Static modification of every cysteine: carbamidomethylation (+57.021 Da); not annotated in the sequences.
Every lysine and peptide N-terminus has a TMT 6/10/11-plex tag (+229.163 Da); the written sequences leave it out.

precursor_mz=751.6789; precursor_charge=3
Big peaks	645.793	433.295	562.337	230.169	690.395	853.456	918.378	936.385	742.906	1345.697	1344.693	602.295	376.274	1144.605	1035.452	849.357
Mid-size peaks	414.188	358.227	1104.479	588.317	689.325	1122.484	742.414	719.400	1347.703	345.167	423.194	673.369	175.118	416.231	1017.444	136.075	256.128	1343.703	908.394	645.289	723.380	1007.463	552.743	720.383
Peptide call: ADGESCSVSMM(ox)YQEGK
Conf.: 55%
Next best: ADGESCSVSM(ox)MYQEGK, probability 45%
Too few site-determining ions to place the modification firmly.
Interpreted peaks for the first candidate: 376.274 = y1, 433.295 = y2, 562.337 = y3, 690.395 = y4, 853.456 = y5, 416.231 = b2, 602.295 = b4, 689.325 = b5, 849.357 = b6, 936.385 = b7, 1035.452 = b8, 1122.484 = b9, 673.369 = y4-NH3, 918.378 = b7-H2O, 1017.444 = b8-H2O, 1104.479 = b9-H2O, 908.394 = a7, 1007.463 = a8, 136.075 = immonium Y, 230.169 = whole tag

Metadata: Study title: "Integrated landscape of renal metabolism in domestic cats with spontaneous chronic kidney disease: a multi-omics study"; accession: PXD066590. The sample was taken from Felis catus. For digestion, trypsin was used. The instrument in this experiment was Orbitrap Fusion Lumos.